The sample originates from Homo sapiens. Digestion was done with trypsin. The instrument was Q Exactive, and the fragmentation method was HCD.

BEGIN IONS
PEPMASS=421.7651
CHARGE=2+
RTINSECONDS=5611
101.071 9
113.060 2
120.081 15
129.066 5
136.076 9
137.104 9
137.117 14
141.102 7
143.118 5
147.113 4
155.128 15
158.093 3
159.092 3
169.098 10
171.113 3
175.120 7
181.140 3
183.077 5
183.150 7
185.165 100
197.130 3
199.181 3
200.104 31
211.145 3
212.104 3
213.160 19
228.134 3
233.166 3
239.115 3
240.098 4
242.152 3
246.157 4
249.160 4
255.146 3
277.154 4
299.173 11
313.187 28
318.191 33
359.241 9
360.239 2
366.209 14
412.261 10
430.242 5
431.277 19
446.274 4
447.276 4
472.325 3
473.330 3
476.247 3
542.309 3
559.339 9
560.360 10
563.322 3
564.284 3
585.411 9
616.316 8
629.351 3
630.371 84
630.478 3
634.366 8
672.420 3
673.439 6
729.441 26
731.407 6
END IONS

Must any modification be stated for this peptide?
The answer is yes: a heavy SILAC label on K7.

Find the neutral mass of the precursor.
841.516 Da. Working: subtract the proton mass 1.00728 from the m/z, then multiply by 2.

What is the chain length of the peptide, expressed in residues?
The peptide has 7 residues.

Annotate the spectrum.
| m/z | ion |
|---|---|
| 101.07 | imm(Q) |
| 136.08 | imm(Y) |
| 137.12 | y1-H2O |
| 143.12 | int(VA-CO) |
| 155.13 | y1 |
| 171.11 | int(VA) |
| 185.17 | a2 |
| 200.10 | int(AQ) |
| 213.16 | b2 |
| 242.15 | int(QL) |
| 249.16 | int(LY-CO) |
| 277.15 | int(LY) |
| 299.17 | int(VAQ) |
| 313.19 | int(AQL) |
| 318.19 | y2 |
| 412.26 | b4 |
| 431.28 | y3 |
| 542.31 | y4-NH3 |
| 559.34 | y4 |
| 630.37 | y5 |
| 729.44 | y6 |

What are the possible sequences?
LVAQLYK(+8) (0.99)

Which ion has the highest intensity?
m/z 185.165: a2, the first 2 residues (LV), charge 1+, minus CO.

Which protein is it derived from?
Citrate synthase, mitochondrial (CS, O75390), residues 376 to 382.